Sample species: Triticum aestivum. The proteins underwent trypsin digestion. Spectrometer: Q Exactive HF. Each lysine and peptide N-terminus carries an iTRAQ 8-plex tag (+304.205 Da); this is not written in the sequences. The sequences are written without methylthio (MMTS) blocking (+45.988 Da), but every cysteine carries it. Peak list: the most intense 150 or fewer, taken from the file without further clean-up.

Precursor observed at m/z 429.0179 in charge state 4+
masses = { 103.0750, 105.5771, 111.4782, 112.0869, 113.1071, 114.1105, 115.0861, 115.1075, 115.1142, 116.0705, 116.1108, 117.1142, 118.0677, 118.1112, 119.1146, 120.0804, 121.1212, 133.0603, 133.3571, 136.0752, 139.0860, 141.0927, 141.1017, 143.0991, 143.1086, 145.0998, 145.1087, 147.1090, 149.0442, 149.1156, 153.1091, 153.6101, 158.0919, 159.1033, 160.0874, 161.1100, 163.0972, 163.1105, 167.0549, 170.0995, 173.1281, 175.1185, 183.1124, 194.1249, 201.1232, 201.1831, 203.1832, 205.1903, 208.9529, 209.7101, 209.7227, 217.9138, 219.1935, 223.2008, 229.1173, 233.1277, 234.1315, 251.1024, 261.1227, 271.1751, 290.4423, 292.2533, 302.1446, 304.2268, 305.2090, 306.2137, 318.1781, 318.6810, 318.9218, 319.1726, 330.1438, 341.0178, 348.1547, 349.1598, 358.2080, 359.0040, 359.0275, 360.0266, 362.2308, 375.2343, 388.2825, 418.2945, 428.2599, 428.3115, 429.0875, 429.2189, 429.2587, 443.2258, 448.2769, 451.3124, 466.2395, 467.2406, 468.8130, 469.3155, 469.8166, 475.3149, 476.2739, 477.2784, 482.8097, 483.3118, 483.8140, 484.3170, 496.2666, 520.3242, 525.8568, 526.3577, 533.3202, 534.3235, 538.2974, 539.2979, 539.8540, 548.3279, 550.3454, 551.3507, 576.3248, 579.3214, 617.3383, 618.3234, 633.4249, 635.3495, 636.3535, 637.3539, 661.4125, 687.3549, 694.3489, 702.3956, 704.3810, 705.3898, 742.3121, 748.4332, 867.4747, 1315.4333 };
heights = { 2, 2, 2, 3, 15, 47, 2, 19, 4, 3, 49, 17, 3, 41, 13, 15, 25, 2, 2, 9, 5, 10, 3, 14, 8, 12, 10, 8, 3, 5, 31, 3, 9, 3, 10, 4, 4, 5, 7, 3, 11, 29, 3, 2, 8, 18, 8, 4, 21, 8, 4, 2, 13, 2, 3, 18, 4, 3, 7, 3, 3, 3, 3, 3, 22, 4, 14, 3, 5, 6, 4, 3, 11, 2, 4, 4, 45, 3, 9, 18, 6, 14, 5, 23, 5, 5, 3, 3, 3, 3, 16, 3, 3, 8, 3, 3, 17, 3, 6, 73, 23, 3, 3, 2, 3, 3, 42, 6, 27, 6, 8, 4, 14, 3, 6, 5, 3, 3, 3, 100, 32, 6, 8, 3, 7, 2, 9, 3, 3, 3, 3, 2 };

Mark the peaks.
175.1185,y1 +R
375.2343,y3 +SI
538.2974,y4 +Y
635.3495,y5 +P
318.1781,y5^2
748.4332,y6 +L
418.2945,b1 +I
533.3202,b2 +D
483.3118,b3^2 +K
539.8540,b4^2 +L
158.0919,y1-NH3
271.1751,y2-NH3
358.2080,y3-NH3
617.3383,y5-H2O
618.3234,y5-NH3
330.1438,internal PYS-H2O
348.1547,internal PYS
661.4125,internal DKL
112.0869,imm R-NH3
136.0752,imm Y
305.2090,whole tag
113.1071,reporter
114.1105,reporter
115.1075,reporter
115.1142,reporter
116.1108,reporter
117.1142,reporter
118.1112,reporter
119.1146,reporter
121.1212,reporter
306.2137,whole tag M+1
318.6810,y5^2 M+1
349.1598,internal PYS M+1
483.8140,b3^2 M+1
484.3170,b3^2 M+2
534.3235,b2 M+1
539.2979,y4 M+1
636.3535,y5 M+1
637.3539,y5 M+2

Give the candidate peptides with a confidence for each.
IDKLPYSIR 99%

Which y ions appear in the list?
y1, y3, y4, y5 and y6.